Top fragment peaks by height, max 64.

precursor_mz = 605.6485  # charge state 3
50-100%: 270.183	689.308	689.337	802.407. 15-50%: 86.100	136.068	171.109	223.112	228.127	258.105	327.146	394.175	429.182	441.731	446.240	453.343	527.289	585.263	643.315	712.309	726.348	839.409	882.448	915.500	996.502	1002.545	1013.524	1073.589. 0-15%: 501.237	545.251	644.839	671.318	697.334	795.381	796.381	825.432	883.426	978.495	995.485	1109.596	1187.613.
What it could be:
  GLVEQTNASLLNENANK [0.90]
Precursor mass error: +3.7 ppm; Cleavages seen: 9 of 16; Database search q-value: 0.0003; Measured neutral mass: 1813.924 Da; Stretches of unproven order: G1-V3, E4-Q5, N12-E13, N14-K17
Peak labels: y6 (689.34), y7 (802.41), b3 (270.18), y4 (446.24), y8 (915.50), Imm-L/I (86.10), b10 (1013.52), b5 (527.29), y9 (1002.55), b9-18 (882.45), y10 (1073.59), b10-17 (996.50), b8-17 (796.38), b9-17 (883.43), y12^2+ (644.84), y6-18 (671.32), y11 (1187.61), b11-17 (1109.60)

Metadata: The sample material stems from Escherichia coli. Conditions of this sample: extract: phosphopeptide enrichment. Protein cleavage by trypsin. MS/MS acquired on TripleTOF 5600.